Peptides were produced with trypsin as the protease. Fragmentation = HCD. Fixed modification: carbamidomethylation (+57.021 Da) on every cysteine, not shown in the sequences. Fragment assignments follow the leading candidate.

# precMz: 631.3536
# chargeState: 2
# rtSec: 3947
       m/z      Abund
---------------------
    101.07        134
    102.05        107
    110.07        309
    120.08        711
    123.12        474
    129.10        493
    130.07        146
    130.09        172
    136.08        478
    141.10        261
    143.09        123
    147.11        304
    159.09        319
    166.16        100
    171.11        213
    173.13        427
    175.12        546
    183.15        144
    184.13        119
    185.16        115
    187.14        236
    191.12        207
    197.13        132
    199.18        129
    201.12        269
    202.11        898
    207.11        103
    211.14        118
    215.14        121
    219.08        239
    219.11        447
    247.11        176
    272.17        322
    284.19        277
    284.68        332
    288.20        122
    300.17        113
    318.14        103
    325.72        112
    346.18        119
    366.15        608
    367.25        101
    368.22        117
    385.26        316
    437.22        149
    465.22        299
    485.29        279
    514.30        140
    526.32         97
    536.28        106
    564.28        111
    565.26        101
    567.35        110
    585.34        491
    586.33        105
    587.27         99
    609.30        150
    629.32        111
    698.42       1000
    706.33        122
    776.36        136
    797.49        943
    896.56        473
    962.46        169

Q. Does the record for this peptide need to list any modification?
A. Yes. To be listed: oxidation on M3.

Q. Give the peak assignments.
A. y1 (175.12), y2 (288.20), y3 (385.26), y4 (514.30), y5 (585.34), y6 (698.42), y7 (797.49), y8 (896.56), b2 (219.11), b3 (366.15), b4 (465.22), y3-NH3 (368.22), a2 (191.12), Imm-E (102.05), Imm-F (120.08)

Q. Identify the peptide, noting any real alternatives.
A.
- FAM(ox)VVIAEPLR 99%